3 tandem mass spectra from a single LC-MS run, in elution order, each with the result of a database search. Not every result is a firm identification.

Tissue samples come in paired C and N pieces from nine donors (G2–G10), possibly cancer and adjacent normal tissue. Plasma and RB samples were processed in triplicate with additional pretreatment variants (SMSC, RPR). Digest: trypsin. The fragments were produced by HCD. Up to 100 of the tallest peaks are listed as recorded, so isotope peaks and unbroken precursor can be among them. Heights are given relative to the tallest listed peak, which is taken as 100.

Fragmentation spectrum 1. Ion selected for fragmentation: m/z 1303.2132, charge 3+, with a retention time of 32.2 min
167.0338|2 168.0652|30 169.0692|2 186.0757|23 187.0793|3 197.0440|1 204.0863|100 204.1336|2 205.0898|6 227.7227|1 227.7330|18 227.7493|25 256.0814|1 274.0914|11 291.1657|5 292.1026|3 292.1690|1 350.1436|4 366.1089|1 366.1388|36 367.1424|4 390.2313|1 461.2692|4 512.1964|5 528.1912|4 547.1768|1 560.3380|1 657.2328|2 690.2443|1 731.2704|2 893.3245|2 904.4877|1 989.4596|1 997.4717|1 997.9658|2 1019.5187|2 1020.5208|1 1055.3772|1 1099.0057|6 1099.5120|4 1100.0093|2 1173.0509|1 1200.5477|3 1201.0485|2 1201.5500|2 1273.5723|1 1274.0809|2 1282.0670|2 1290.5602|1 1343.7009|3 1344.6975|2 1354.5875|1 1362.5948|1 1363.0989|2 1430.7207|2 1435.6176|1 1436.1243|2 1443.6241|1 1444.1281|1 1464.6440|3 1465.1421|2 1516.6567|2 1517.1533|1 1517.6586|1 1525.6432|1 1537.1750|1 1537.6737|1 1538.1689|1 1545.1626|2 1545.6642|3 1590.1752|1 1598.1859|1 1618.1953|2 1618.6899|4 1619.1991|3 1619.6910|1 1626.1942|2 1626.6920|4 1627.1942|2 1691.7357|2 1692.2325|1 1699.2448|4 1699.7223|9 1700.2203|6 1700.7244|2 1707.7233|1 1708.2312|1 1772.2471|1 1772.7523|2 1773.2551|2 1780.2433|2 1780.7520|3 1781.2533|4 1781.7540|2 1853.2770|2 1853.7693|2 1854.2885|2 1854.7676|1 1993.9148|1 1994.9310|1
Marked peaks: 204.1336 = y2, 291.1657 = y3, 390.2313 = y4, 461.2692 = y5, 560.3380 = y6, 904.4877 = y9, 1019.5187 = y10, 1343.7009 = y13, 1430.7207 = y14, 547.1768 = b5-NH3, 731.2704 = b7-NH3, 168.0652 = HexNAc-2H2O, 186.0757 = HexNAc-H2O, 204.0863 = HexNAc, 274.0914 = NeuAc-H2O, 292.1026 = NeuAc, 366.1388 = HexHexNAc, 528.1912 = Hex2HexNAc, 657.2328 = HexHexNAcNeuAc, 997.4717 = Y0²⁺, 1099.0057 = Y1²⁺, 1200.5477 = Y2²⁺, 1362.5948 = Y4²⁺, 1443.6241 = Y5²⁺, 169.0692 = HexNAc-2H2O iso1, 187.0793 = HexNAc-H2O iso1, 205.0898 = HexNAc iso1, 292.1690 = y3 iso1, 367.1424 = HexHexNAc iso1, 997.9658 = Y0²⁺ iso1, 1020.5208 = y10 iso1, 1099.5120 = Y1²⁺ iso1, 1100.0093 = Y1²⁺ iso2, 1201.0485 = Y2²⁺ iso1, 1201.5500 = Y2²⁺ iso2, 1344.6975 = y13 iso1, 1363.0989 = Y4²⁺ iso1, 1444.1281 = Y5²⁺ iso1
Putative peptide: TNSTC[Carbamidomethyl]SPNLDAC[Carbamidomethyl]LVAVSGK with an N-glycan of about 1914 Da, composition not settled - highly likely, 90%
Observed mass: 3906.618 Da

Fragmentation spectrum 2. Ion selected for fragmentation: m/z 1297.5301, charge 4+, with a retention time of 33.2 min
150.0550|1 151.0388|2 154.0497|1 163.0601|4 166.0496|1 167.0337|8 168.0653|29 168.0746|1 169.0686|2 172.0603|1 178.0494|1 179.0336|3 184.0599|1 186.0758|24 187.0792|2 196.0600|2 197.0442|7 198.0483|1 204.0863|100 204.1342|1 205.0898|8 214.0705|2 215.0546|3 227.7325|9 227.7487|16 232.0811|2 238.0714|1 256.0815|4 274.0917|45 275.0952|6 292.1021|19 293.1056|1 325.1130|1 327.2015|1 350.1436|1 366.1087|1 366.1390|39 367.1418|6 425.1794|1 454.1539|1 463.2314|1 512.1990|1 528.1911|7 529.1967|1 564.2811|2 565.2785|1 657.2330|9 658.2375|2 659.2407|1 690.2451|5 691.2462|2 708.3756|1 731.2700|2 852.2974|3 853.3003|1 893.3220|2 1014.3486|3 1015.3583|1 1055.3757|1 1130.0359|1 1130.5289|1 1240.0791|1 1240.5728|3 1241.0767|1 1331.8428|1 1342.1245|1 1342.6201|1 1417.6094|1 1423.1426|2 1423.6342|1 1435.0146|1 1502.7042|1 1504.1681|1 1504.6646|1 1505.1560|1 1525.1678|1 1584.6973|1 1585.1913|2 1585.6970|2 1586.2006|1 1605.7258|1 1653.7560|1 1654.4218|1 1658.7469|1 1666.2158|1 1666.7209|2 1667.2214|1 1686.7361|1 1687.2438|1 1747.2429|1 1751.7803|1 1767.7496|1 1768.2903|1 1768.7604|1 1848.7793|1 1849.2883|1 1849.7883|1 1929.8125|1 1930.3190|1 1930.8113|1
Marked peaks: no ion series assigned
Putative peptide: unknown
Observed mass: 5186.091 Da

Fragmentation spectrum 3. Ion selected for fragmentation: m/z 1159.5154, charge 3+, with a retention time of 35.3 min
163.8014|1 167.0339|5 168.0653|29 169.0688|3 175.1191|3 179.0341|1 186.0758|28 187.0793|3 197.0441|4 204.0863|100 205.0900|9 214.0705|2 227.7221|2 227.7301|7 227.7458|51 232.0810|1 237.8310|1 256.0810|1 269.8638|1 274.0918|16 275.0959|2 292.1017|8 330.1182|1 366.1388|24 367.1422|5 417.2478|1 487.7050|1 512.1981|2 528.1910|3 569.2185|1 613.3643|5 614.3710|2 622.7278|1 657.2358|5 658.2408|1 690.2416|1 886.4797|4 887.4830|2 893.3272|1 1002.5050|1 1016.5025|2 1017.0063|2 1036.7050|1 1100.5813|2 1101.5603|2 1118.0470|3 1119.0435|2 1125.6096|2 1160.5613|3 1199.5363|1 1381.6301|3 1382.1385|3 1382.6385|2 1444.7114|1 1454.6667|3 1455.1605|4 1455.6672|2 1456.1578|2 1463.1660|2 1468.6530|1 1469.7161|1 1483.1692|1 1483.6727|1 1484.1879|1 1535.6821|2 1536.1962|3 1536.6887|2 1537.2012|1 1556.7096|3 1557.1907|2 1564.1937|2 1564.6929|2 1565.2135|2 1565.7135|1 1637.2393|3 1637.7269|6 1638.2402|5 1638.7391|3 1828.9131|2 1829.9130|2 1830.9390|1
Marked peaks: 175.1191 = y1, 417.2478 = y3, 613.3643 = y5, 886.4797 = y7, 1100.5813 = y9, 1199.5363 = b12-NH3, 168.0653 = HexNAc-2H2O, 186.0758 = HexNAc-H2O, 204.0863 = HexNAc, 366.1388 = HexHexNAc, 512.1981 = HexHexNAcFuc, 528.1910 = Hex2HexNAc, 1016.5025 = Y1²⁺, 1118.0470 = Y2²⁺, 1828.9131 = Y0, 169.0688 = HexNAc-2H2O iso1, 187.0793 = HexNAc-H2O iso1, 205.0900 = HexNAc iso1, 367.1422 = HexHexNAc iso1, 614.3710 = y5 iso1, 887.4830 = y7 iso1, 1017.0063 = Y1²⁺ iso1, 1829.9130 = Y0 iso1
Putative peptide: SGGNATLQVDSWPVIER carrying about 1648 Da of N-glycan of unsettled composition - highly likely, 90%
Observed mass: 3475.524 Da